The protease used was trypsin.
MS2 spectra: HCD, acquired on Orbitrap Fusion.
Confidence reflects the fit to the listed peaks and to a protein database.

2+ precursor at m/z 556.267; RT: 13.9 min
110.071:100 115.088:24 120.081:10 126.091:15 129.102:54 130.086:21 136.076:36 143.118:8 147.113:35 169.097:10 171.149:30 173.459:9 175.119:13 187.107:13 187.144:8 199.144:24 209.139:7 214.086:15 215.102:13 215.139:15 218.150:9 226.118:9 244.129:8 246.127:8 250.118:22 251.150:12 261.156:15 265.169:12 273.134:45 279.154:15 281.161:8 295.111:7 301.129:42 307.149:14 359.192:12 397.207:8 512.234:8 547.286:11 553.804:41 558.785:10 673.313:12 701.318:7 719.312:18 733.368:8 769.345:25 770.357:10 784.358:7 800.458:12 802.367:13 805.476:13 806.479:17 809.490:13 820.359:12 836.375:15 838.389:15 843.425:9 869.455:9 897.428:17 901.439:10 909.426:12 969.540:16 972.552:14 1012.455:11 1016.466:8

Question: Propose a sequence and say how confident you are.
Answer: VDGNTIDYSK
ID confidence: almost certain
Other candidates: none

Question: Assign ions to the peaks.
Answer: y1-H2O at 129.10, y1-NH3 at 130.09, Y immonium at 136.08, y1 at 147.11, a2 at 187.11, b2 at 215.10, a3 at 244.13, y3 at 397.21, y4 at 512.23, y8 at 897.43, y9 at 1012.46